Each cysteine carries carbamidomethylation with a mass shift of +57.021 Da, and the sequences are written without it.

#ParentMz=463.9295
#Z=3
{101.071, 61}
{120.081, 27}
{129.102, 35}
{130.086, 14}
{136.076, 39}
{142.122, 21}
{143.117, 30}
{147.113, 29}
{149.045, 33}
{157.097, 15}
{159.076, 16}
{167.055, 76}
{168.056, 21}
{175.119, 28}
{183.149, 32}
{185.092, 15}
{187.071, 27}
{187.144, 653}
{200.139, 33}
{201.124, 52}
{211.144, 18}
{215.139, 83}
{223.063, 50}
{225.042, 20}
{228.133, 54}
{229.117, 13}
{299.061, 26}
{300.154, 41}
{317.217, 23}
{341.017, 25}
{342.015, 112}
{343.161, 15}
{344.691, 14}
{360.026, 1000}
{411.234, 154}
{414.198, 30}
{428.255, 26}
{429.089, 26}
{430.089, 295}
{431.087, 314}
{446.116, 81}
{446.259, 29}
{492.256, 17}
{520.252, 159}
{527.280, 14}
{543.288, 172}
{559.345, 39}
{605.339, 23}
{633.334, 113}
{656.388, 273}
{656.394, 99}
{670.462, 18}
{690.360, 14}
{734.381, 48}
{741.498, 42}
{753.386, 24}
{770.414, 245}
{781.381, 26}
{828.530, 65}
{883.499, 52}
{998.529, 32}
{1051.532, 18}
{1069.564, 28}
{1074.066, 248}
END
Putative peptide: ARYEITPLEGLK, 0.90
Modified residues: none
Elemental formula: C63H104N16O19
Theoretical neutral mass: 1388.7664 Da
Precursor error: +0.2 ppm
Matched intensity: 12%
Bonds covered: 7 of 11
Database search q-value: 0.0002
Precursor neutral mass: 1388.767 Da
Order not shown by the fragments: A1-E4, G10-L11
Annotated peaks: 147.11 (y_1+), 317.22 (y_3+), 446.26 (y_4+), 559.35 (y_5+), 656.39 (y_6+), 520.25 (b_4+), 633.33 (b_5+), 734.38 (b_6+), 129.10 (y_1-H2O+), 130.09 (y_1-NH3+), 492.26 (a_4+), 605.34 (a_5+), 136.08 (Imm-Y)

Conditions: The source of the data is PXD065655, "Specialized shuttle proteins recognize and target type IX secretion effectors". In terms of species, the sample is from Flavobacterium johnsoniae. Conditions of this sample: strain: CJ1827 (streptomycin-resistant derivative of ATCC 17061); material: cell lysate; medium: Casitone Yeast Extract (CYE); extract: anti-GFP co-immunoprecipitation after DSSO cross-linking. Protease for the digest: trypsin. Which instrument? Q Exactive Plus. Fragments with a clear isotope pattern were recalculated as singly charged ions.